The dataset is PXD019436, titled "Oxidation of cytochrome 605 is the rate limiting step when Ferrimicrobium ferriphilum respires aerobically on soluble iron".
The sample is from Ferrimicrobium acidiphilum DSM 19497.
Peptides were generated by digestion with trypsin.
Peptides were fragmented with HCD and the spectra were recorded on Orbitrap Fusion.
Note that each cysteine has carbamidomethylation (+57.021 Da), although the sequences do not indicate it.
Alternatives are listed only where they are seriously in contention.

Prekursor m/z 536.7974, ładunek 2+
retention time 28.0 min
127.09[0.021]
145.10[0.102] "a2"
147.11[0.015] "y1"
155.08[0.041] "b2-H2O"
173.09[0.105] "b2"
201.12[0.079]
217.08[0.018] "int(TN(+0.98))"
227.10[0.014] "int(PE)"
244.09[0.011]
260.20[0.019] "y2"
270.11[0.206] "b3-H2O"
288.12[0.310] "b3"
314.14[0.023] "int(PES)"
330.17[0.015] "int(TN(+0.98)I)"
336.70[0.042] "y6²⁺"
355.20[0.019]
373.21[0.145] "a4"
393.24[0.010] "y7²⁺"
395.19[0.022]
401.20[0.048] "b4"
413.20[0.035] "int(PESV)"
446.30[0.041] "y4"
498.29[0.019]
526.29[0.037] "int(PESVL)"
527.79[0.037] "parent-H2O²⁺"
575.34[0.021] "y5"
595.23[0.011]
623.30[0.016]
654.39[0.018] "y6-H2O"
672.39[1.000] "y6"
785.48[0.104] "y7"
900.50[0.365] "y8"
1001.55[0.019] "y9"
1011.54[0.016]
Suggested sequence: ATN(+0.98)IPESVLK
ID confidence: secure, 99%
Mods: deamidation on N3 | Formula: C47H81N11O17 | Bond coverage: 8 of 9 | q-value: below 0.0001 | Organism: Ferrimicrobium acidiphilum | Precursor neutral mass: 1071.580 Da | Residues the ladder does not order: S7-V8